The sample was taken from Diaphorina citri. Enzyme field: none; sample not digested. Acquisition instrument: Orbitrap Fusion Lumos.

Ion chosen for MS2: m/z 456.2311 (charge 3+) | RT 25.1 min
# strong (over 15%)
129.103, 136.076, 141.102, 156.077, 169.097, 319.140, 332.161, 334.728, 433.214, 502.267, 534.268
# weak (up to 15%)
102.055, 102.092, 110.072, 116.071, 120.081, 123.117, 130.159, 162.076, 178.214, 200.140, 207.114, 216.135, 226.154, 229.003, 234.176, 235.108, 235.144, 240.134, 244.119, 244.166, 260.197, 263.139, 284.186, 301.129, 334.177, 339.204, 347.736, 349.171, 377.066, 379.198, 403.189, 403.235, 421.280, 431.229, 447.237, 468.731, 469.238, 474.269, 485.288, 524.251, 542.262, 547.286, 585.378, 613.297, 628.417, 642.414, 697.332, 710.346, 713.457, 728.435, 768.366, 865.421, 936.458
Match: PAYVAPAYSKYH
Conf.: 99%
Chemical formula: C66H91N15O17
Calculated monoisotopic mass: 1365.6717 Da
Matched intensity: 59%
Bond coverage: 10 of 11
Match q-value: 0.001
Fragment ions: {"156.077": "y1", "319.140": "y2", "447.237": "y3", "534.268": "y4", "697.332": "y5", "349.171": "y5(2+)", "768.366": "y6", "865.421": "y7", "433.214": "y7(2+)", "936.458": "y8", "468.731": "y8(2+)", "169.097": "b2", "332.161": "b3", "431.229": "b4", "502.267": "b5", "301.129": "y2-H2O", "141.102": "a2", "403.235": "a4", "474.269": "a5", "207.114": "internal AY-CO", "216.135": "internal SK", "235.108": "internal AY", "235.144": "internal YV-CO", "240.134": "internal APA", "263.139": "internal YV", "334.177": "internal AYV", "339.204": "internal VAPA", "379.198": "internal YSK", "542.262": "internal YSKY", "547.286": "internal PAYSK", "110.072": "immonium H", "136.076": "immonium Y"}